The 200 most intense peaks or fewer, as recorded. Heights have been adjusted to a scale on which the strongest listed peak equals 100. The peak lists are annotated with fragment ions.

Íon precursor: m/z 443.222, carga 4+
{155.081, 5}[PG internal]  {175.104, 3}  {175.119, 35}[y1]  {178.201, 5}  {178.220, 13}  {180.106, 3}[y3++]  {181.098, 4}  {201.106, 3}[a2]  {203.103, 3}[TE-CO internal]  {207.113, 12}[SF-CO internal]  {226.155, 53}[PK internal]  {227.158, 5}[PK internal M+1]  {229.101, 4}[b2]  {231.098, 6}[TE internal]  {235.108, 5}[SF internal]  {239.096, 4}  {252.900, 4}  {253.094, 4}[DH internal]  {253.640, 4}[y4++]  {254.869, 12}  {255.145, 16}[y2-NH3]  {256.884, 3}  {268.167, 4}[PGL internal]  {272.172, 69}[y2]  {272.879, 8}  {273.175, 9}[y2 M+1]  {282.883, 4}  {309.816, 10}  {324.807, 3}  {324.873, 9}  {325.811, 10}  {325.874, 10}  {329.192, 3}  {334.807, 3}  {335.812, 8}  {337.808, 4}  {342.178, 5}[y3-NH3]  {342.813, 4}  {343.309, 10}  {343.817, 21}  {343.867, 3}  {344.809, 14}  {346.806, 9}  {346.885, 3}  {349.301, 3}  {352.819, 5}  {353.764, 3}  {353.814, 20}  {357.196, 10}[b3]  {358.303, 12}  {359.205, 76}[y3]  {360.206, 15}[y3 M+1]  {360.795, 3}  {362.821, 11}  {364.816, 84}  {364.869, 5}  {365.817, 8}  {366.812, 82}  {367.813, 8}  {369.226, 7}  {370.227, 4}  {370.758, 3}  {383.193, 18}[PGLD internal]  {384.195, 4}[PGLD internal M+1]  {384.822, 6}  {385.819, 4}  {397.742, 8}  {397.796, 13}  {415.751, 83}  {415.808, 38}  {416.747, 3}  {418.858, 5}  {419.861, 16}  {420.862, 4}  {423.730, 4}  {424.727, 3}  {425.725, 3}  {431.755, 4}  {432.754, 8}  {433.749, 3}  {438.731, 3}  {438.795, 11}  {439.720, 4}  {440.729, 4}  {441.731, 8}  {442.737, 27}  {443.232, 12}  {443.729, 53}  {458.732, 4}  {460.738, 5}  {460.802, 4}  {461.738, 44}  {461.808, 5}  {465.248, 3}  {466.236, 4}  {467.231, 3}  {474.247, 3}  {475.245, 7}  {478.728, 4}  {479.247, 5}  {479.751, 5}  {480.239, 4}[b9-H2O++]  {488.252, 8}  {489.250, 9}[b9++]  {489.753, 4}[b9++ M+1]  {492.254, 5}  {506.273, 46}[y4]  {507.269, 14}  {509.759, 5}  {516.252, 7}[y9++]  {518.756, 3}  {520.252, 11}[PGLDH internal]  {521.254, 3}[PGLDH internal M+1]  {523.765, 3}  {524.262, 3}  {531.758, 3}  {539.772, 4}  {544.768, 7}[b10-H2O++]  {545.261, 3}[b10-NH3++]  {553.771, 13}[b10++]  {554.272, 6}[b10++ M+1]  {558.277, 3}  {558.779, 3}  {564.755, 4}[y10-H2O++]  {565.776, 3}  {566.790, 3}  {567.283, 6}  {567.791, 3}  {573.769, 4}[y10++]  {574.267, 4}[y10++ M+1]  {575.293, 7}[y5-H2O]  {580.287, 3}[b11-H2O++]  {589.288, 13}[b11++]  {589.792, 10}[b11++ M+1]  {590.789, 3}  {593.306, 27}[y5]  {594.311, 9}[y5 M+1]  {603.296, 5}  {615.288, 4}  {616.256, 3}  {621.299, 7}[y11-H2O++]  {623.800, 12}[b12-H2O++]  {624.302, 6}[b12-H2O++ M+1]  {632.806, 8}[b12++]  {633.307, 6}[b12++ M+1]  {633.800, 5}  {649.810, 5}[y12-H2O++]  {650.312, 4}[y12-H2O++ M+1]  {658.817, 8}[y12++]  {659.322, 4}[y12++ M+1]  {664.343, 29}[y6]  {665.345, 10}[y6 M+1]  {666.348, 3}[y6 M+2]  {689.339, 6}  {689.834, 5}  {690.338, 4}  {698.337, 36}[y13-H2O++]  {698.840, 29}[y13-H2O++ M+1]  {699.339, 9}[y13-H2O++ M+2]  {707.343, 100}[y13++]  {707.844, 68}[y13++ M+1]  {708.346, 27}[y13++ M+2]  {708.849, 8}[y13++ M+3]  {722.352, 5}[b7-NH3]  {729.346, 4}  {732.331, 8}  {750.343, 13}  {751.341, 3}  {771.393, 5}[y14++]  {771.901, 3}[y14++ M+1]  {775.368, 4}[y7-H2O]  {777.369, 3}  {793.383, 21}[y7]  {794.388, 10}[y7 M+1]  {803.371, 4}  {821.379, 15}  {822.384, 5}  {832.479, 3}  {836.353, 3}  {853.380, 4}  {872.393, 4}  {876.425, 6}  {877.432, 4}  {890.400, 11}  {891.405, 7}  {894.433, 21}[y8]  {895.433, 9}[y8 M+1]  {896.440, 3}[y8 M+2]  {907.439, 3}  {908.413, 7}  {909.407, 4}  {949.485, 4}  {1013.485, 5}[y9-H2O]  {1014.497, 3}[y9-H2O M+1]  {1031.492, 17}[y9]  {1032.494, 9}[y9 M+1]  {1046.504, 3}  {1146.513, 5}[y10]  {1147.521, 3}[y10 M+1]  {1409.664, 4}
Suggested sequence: MPKPGLDHTEASFSPR (confidence 99%)
Share of listed intensity explained: 49%
Bonds covered: 13 of 15
Taxon: Macaca mulatta
Observed mass: 1768.859 Da
Order not fixed by the main ion series: M1-P2, G5-L6

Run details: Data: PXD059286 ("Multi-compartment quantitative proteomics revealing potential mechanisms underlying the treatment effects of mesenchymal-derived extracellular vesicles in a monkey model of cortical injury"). Derived from Macaca mulatta. The sample: material: depleted plasma; health: cortical injury of primary motor cortex; time: 14 days after injury (before second infusion). The peptides come from proteins digested with trypsin. Setup: Orbitrap Fusion Lumos, HCD.